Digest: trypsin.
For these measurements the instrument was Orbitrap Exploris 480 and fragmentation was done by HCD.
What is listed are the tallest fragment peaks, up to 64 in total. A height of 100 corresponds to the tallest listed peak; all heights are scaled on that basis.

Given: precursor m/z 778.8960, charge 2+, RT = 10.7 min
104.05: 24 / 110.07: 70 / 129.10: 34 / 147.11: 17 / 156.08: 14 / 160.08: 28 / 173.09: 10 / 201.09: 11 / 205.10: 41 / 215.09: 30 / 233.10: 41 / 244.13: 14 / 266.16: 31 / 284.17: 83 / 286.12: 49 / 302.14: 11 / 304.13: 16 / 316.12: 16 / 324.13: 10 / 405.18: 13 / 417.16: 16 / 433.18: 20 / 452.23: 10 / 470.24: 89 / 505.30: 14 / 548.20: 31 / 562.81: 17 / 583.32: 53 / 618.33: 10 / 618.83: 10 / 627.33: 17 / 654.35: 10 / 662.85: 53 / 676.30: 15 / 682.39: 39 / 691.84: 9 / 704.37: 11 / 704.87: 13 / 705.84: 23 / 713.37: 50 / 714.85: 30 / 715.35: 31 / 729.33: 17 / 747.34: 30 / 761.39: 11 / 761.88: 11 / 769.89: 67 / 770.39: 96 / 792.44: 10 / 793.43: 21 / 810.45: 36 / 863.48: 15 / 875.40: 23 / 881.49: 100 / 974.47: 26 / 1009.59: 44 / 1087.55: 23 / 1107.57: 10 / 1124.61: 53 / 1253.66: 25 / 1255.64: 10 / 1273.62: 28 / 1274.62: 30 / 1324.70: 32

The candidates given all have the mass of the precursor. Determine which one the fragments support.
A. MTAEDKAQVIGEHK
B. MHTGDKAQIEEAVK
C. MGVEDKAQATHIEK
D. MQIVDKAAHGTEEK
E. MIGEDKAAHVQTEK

Answer: A (MTAEDKAQVIGEHK).

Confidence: 0.99
Annotation: 881.49 [y(8)+] | 770.39 [precursor-H2O++ isotope] | 470.24 [y(4)+] | 284.17 [y(2)+] | 110.07 [Imm-H] | 769.89 [precursor-H2O++] | 1124.61 [y(10)+] | 583.32 [y(5)+] | 662.85 [y(12)++] | 713.37 [y(13)++] | 286.12 [b(3)-H2O+] | 1009.59 [y(9)+] | 205.10 [a(2)+] | 233.10 [b(2)+] | 682.39 [y(6)+] | 810.45 [y(7)+] | 129.10 [y(1)-H2O+] | 1324.70 [y(12)+] | 266.16 [y(2)-H2O+] | 548.20 [b(5)+] | 215.09 [b(2)-H2O+] | 1274.62 [b(12)+ isotope] | 747.34 [b(7)+] | 1273.62 [b(12)+] | 974.47 [b(9)+] | 1253.66 [y(11)+] | 104.05 [Imm-M] | 875.40 [b(8)+] | 1087.55 [b(10)+] | 705.84 [b(13)++] | 793.43 [y(7)-NH3+] | 433.18 [b(4)+] | 147.11 [y(1)+] | 729.33 [b(7)-H2O+] | 562.81 [y(10)++] | 627.33 [y(11)++] | 304.13 [b(3)+] | 417.16 [int(TAED)] | 316.12 [int(AED)] | 676.30 [b(6)+] | 863.48 [y(8)-H2O+] | 244.13 [int(DK)] | 505.30 [y(9)++] | 405.18 [a(4)+] | 704.87 [y(13)-H2O++ isotope] | 201.09 [int(AE)] | 704.37 [y(13)-H2O++] | 302.14 [int(TAE)] | 792.44 [y(7)-H2O+] | 452.23 [y(4)-H2O+] | 324.13 [int(GEH)] | 618.83 [y(11)-H2O++ isotope] | 173.09 [int(TA)] | 618.33 [y(11)-H2O++]